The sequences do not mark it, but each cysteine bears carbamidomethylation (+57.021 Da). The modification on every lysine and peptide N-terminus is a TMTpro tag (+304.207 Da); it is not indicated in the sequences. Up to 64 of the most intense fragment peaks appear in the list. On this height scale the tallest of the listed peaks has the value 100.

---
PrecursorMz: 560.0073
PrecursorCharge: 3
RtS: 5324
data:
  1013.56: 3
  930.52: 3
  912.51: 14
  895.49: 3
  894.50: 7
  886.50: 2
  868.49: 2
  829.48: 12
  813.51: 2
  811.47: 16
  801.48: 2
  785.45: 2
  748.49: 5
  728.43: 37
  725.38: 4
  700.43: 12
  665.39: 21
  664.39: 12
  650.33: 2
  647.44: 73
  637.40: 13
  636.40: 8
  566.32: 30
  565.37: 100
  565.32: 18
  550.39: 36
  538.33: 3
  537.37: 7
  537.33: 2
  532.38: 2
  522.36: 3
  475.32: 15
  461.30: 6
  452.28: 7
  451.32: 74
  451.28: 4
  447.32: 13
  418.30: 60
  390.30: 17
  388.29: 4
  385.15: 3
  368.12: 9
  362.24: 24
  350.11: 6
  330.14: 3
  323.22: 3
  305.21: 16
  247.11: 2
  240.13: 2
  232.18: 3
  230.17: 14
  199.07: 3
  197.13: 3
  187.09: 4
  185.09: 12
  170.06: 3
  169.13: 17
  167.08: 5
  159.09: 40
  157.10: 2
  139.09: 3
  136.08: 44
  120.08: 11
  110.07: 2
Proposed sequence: IFYTTTPVK
P(correct): 99%
Formula: C68[13C]14H130N12[15N]4O20 | Error: +0.1 ppm | Backbone bonds with an ion: 8 of 8 | Neutral mass: 1677.000 Da | Order not shown by the fragments: none
What each peak is: 120.08 F immonium; 136.08 Y immonium; 169.13 int(PV-CO); 197.13 int(PV); 305.21 tag ion; 390.30 a1; 418.30 b1; 451.32 y1; 532.38 y2-H2O; 537.37 a2; 550.39 y2; 565.37 b2; 647.44 y3; 700.43 a3; 728.43 b3; 748.49 y4; 801.48 a4; 811.47 b4-H2O; 829.48 b4; 912.51 b5-H2O; 930.52 b5; 1013.56 b6-H2O

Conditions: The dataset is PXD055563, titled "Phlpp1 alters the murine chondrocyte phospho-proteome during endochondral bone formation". The sample was obtained from Mus musculus. The sample: material: chondrocytes; extract: total protein (unenriched); fraction: 11. Proteins were subjected to digestion with trypsin. Instrument = Orbitrap Fusion Lumos.